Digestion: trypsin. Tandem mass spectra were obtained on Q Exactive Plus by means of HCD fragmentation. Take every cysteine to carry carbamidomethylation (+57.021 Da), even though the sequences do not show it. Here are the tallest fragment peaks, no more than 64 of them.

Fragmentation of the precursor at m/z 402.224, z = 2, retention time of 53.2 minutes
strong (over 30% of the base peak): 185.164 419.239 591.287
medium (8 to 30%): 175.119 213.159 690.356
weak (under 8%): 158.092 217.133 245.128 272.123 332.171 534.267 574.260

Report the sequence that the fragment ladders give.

Converting the precursor at m/z 402.224 (2+) to neutral mass gives 802.433 Da.

y ladder as read from the C-terminus, with water plus a proton (19.018) as the base:
y1 175.119: +156.101 = R
y3 419.239: +244.120 = a gap that fits F + P, or L/I + M (order open)
y4 534.267: +115.028 = D
y5 591.287: +57.020 = G
y6 690.356: +99.069 = V
From the last y ion to the whole peptide (MH+): 113.08 = L/I

Sequence with mass gaps: LVGD(244.120 Da)R. Read L as L or I.

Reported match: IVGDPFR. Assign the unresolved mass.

PF weighs 244.121, for the gap of 244.120.
Whole peptide: calculated 802.434 Da, measured 802.433.

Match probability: 98%
Fragment matches: 175.119 y1, 419.239 y3, 534.267 y4, 591.287 y5, 690.356 y6, 213.159 b2, 158.092 y1-17, 574.260 y5-17, 185.164 a2, 217.133 internal PF-28, 245.128 internal PF, 272.123 internal VGD